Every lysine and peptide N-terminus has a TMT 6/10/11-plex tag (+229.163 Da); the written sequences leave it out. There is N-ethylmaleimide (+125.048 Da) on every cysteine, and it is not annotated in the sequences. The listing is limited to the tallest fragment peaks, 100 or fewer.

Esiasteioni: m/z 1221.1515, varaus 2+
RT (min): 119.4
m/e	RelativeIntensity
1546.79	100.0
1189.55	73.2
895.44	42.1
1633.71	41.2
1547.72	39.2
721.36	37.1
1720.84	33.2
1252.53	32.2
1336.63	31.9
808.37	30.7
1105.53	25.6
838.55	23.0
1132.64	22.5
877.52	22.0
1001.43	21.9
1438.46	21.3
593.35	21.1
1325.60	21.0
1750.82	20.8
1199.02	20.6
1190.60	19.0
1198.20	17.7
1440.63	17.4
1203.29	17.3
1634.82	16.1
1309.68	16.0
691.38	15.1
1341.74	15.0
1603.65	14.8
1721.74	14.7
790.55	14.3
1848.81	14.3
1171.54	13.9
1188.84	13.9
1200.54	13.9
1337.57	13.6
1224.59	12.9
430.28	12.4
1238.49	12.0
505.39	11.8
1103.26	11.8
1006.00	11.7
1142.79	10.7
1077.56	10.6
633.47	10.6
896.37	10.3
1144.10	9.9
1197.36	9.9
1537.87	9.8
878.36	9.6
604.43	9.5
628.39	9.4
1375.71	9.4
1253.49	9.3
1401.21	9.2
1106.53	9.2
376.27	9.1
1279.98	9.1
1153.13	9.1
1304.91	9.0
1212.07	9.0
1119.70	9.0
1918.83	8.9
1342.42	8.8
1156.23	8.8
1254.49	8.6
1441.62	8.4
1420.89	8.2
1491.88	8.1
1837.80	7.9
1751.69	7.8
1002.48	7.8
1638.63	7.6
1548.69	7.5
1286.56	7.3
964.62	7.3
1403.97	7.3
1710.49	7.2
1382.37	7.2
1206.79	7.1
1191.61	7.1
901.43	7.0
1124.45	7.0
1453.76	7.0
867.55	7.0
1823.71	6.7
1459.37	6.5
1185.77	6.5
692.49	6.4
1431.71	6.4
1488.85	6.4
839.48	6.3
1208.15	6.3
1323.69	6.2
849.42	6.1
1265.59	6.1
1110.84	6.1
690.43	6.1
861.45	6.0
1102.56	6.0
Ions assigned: 376.27: y(1); 505.39: y(2); 604.43: y(3); 691.38: y(4); 838.55: y(5); 1001.43: y(6); 1132.64: y(7); 1189.55: y(8); 1336.63: y(9); 1546.79: y(11); 1633.71: y(12); 1720.84: y(13); 1848.81: y(14); 430.28: b(2); 593.35: b(3); 721.36: b(4); 808.37: b(5); 895.44: b(6); 1105.53: b(8); 1252.53: b(9); 1309.68: b(10); 1440.63: b(11); 1603.65: b(12); 1750.82: b(13); 1837.80: b(14); 1171.54: y(8)-H2O; 1431.71: y(10)-H2O; 877.52: b(6)-H2O; 1918.83: b(15)-H2O; 867.55: a(6); 964.62: a(7); 1077.56: a(8); 1224.59: a(9); 1212.07: parent-H2O++; 692.49: y(4) M+1; 839.48: y(5) M+1; 896.37: b(6) M+1; 1002.48: y(6) M+1; 1106.53: b(8) M+1; 1190.60: y(8) M+1; 1253.49: b(9) M+1; 1337.57: y(9) M+1; 1441.62: b(11) M+1; 1547.72: y(11) M+1; 1634.82: y(12) M+1; 1721.74: y(13) M+1; 1751.69: b(13) M+1
Rank 1: SIYQSSPLFGMYFSVEK
Conf.: confident
Close rivals: n/a
Explained intensity: 65%; Cleavages seen: 14 of 16; Protein's organism: Mus musculus; Order not fixed by the main ion series: S1-I2, P7-L8

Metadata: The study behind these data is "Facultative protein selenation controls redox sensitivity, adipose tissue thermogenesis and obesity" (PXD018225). This sample is of Mus musculus origin. The protease used was trypsin. Mass spectrometer: LTQ Orbitrap Velos. Fragmentation method: CID. Fragment tolerance: 0.5 m/z.